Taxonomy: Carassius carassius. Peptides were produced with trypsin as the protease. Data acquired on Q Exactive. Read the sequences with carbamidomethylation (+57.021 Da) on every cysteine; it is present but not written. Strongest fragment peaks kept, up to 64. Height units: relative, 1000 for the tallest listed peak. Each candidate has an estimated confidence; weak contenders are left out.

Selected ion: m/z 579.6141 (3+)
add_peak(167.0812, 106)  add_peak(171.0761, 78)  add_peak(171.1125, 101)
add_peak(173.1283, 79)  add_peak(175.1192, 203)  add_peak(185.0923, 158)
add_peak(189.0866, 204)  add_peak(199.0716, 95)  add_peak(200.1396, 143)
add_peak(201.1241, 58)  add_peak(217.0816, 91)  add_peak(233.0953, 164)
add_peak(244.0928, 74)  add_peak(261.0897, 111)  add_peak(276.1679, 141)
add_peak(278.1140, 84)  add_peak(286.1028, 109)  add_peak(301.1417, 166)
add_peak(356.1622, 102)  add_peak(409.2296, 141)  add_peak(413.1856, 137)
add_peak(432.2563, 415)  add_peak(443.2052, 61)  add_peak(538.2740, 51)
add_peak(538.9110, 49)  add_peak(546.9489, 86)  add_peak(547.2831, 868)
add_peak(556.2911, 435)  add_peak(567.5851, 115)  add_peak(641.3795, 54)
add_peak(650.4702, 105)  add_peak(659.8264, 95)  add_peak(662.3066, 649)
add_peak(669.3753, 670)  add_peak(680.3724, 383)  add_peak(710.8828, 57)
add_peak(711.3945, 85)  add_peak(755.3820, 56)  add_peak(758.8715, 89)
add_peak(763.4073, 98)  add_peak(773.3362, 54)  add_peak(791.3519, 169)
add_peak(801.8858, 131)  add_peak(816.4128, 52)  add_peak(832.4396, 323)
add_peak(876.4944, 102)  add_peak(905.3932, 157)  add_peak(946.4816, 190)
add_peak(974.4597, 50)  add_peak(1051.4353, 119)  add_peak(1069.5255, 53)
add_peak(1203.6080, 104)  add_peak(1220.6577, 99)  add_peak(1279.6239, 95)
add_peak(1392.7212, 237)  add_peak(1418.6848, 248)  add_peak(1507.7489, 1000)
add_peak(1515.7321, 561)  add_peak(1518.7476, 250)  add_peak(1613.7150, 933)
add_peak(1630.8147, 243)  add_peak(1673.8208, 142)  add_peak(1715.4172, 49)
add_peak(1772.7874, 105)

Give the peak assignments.
ion	m/z
y1 +R	175.1192
y2 +T	276.1679
y4 +GV	432.2563
y5 +N[Deamidated]	547.2831
y6 +D	662.3066
y7 +E	791.3519
y8 +N	905.3932
b4	443.2052
b5 +I	556.2911
b6 +I	669.3753
b7 +Y	832.4396
b8 +N	946.4816
y7-18	773.3362
y9-17	1051.4353
a6	641.3795

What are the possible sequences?
KGPCIIYNEDN[Deamidated]GVTR, probability 99%

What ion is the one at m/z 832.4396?
m/z 832.4396 is labelled b7, which refers to the first 7 residues (KGPCIIY), charge 1+.

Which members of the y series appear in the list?
y1, y2, y4, y5, y6, y7 and y8.

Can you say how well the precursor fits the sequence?
m/z calculated: 579.6139. Resulting error: +0.3 ppm.

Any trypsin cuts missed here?
1, on the C-terminal side of K1.